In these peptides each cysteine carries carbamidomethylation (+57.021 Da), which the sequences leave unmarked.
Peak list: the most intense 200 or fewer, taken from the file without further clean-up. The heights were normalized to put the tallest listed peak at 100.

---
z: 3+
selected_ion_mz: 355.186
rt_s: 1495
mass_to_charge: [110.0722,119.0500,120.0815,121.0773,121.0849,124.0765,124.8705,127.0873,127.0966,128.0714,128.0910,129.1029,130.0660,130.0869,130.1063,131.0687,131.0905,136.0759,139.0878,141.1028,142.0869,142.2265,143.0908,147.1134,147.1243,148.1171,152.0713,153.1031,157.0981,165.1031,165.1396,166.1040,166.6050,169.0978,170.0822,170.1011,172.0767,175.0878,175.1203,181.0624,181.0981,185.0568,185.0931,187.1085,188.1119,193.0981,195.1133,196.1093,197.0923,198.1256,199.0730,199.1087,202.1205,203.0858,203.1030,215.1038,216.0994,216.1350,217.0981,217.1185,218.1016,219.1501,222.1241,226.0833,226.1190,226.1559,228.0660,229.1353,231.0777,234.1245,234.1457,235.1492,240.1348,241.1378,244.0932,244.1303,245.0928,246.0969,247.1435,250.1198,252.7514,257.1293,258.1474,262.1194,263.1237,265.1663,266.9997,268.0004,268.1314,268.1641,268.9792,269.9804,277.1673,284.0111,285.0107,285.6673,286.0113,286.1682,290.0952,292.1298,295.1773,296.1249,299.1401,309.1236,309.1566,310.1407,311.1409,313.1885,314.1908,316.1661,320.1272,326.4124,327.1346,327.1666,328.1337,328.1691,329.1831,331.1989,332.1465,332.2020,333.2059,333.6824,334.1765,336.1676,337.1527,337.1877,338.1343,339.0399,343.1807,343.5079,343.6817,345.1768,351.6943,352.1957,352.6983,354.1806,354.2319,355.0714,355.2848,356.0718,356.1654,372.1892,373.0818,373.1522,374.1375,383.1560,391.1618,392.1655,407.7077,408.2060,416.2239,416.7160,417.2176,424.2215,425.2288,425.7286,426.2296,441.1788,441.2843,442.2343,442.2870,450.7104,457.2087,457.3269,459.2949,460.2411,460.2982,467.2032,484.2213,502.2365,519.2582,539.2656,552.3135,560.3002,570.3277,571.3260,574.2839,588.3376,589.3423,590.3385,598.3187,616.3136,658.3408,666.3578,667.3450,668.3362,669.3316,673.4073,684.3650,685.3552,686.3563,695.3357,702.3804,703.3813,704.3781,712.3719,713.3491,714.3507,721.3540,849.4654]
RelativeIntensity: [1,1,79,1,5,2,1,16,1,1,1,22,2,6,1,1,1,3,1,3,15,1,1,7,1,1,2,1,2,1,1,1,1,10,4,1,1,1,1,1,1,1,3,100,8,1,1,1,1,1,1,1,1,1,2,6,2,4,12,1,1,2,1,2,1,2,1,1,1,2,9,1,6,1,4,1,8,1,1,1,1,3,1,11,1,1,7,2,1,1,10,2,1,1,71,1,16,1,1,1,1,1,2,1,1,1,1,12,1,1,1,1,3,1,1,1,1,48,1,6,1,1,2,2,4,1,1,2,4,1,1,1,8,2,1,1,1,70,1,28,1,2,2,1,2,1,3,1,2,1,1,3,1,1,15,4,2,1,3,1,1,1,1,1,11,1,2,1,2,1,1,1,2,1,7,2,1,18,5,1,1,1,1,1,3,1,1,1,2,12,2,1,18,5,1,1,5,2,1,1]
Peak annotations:
ion	m/z
y1+	147.1134
y2+	234.1457
y3+	331.1989
y3++	166.1040
y4+	459.2949
y5+	588.3376
y6+	702.3804
y6++	351.6943
y7++	425.2288
b2+	215.1038
y1-H2O+	129.1029
y1-NH3+	130.0869
y2-H2O+	216.1350
y2-NH3+	217.1185
y3-H2O+	313.1885
y3-H2O++	157.0981
y4-H2O+	441.2843
y5-H2O+	570.3277
y5-H2O++	285.6673
y6-H2O+	684.3650
y6-NH3+	685.3552
y6-NH3++	343.1807
y7-H2O++	416.2239
y7-NH3++	416.7160
b2-H2O+	197.0923
b8-NH3++	450.7104
a2+	187.1085
a3+	334.1765
internal PS	185.0931
internal NE-CO	216.0994
internal VF-CO	219.1501
internal NE-H2O	226.0833
internal KP	226.1559
internal FN-CO	234.1245
internal EK-H2O	240.1348
internal NE	244.0932
internal VF	247.1435
internal EK	258.1474
internal FN	262.1194
internal NEK-H2O	354.1806
internal NEK	372.1892
internal FNE-H2O	373.1522
internal FNE	391.1618
internal EKPS	442.2343
internal FNEK	519.2582
immonium F	120.0815
immonium F isotope	121.0849
y1-H2O+ isotope	130.1063
y1-NH3+ isotope	131.0905
y1+ isotope	148.1171
a2+ isotope	188.1119
y2+ isotope	235.1492
internal EK-H2O isotope	241.1378
internal FN isotope	263.1237
y5-H2O++ isotope	286.1682
y3-H2O+ isotope	314.1908
y3+ isotope	332.2020
y3+ 2nd isotope	333.2059
y6-NH3++ isotope	343.6817
y6++ isotope	352.1957
y6++ 2nd isotope	352.6983
internal FNE isotope	392.1655
y7-NH3++ isotope	417.2176
y7++ isotope	425.7286
y7++ 2nd isotope	426.2296
y4-H2O+ isotope	442.2870
y4+ isotope	460.2982
y5-H2O+ isotope	571.3260
y5+ isotope	589.3423
y6-NH3+ isotope	686.3563
y6+ isotope	703.3813
y6+ 2nd isotope	704.3781
Candidate sequences:
* DVFNEKPSK (prob. 99%)
Modified residues: none
Matched intensity: 57%
Backbone bonds with an ion: 7 of 8
Protein match: Peptidylprolyl isomerase domain and WD repeat-containing protein 1 (PPWD1, Q96BP3)
Residues: 467-475
Species: Homo sapiens
Neutral mass: 1062.536 Da

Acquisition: Sample from Homo sapiens. Digestion: trypsin. Fragmentation method: HCD.